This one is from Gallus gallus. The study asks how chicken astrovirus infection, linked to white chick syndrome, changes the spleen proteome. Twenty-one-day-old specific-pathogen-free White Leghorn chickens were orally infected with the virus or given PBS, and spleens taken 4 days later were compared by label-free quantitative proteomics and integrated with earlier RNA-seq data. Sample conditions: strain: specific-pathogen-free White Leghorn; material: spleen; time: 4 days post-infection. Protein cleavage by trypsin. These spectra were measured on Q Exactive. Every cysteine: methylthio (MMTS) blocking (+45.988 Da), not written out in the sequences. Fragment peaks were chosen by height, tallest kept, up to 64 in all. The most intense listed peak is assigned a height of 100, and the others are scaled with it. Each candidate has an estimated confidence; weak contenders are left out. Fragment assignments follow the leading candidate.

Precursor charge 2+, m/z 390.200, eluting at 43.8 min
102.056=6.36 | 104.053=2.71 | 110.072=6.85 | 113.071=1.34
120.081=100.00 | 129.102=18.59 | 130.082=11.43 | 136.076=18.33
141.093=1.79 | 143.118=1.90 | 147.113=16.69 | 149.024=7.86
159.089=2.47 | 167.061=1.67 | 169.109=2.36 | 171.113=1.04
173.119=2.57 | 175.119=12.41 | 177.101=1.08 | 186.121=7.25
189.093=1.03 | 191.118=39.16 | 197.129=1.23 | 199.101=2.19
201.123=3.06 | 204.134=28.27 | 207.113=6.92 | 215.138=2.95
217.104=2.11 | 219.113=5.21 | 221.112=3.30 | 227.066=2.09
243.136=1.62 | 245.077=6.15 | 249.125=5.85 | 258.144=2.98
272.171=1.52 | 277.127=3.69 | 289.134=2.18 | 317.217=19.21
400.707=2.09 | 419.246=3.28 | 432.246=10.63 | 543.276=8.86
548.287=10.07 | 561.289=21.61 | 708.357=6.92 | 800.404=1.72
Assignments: 102.056 -> E immonium, 120.081 -> F immonium, 129.102 -> y1-H2O, 143.118 -> internal-LG-CO, 147.113 -> y1, 171.113 -> internal-LG, 191.118 -> a2, 204.134 -> y2, 219.113 -> b2, 227.066 -> internal-ED-H2O, 245.077 -> internal-ED, 317.217 -> y3, 432.246 -> y4, 543.276 -> y5-H2O, 561.289 -> y5, 708.357 -> y6
Interpretation: AFEDLGK
Probability correct: 0.99
Other candidates: n/a
Modifications: none | Elemental formula: C35H54N8O12 | Matched intensity: 68% | Backbone bonds with an ion: 6 of 6 | Species: Gallus gallus | Order taken from the database: none